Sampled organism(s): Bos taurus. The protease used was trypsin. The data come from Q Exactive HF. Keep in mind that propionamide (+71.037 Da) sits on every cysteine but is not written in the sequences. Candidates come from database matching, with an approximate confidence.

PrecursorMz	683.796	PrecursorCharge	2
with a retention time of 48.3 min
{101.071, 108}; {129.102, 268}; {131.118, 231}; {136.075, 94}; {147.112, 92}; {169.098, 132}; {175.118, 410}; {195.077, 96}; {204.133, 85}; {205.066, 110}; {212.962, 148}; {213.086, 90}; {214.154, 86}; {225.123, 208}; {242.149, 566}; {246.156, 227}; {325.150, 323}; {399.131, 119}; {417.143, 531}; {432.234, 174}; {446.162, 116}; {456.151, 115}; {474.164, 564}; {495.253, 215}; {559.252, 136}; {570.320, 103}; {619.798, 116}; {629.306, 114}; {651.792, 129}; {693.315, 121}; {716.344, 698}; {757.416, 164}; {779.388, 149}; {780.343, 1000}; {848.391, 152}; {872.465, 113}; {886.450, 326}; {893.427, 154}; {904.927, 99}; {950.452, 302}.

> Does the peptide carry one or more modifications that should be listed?
Yes, list cyclisation to pyroglutamate on the N-terminus, oxidation on M4 and oxidation on M9.

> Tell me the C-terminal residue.
Arginine, i.e. R.

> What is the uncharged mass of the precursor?
The expression (m/z − 1.00728) × 2 evaluates to 1365.577 Da.

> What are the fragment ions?
175.118 [y1], 246.156 [y2], 432.234 [y3], 693.315 [y5], 780.343 [y6], 893.427 [y7], 950.452 [y8], 213.086 [b2], 417.143 [b4], 474.164 [b5], 716.344 [y6-CH4SO], 886.450 [y8-CH4SO], 195.077 [b2-H2O], 399.131 [b4-H2O], 456.151 [b5-H2O], 651.792 [precursor-CH4SO²⁺], 205.066 [GM[+15.9949] internal], 101.071 [imm Q]

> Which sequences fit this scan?
[-17.0265]-QTGM[+15.9949]GISNM[+15.9949]WAR (confidence 99%)

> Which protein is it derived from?
Solute carrier family 22 member 8 (SLC22A8, F1MII8), residues 444 to 455.